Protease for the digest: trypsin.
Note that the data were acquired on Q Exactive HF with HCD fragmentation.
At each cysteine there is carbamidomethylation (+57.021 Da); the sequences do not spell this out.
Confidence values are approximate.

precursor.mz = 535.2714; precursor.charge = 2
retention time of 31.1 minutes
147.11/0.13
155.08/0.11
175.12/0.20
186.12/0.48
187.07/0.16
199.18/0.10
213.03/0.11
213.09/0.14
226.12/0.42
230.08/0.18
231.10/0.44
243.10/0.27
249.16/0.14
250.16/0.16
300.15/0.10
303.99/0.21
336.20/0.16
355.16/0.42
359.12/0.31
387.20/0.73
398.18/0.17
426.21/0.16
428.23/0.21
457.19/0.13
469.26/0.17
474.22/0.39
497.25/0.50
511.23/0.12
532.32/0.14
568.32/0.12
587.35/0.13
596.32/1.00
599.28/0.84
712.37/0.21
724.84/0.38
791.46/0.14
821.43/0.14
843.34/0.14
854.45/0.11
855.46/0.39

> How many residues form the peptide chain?
9 amino acid residues.

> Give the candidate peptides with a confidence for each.
LM[Oxidation]HVVPQET [secure]

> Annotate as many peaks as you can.
y2-18 at 231.10; internal HVV at 336.20; internal PQE at 355.16; b3 at 398.18; y4-17 at 457.19; a4 at 469.26; y4 at 474.22; b4 at 497.25; b5-64 at 532.32; a5 at 568.32; b5 at 596.32; b7 at 821.43
Further peaks fit a co-eluting peptide: DGGELPDPDR/2 at m/z 535.74, with y1 at 175.12; b3 at 230.08; b4 at 359.12; y3 at 387.20; y5 at 599.28; y6 at 712.37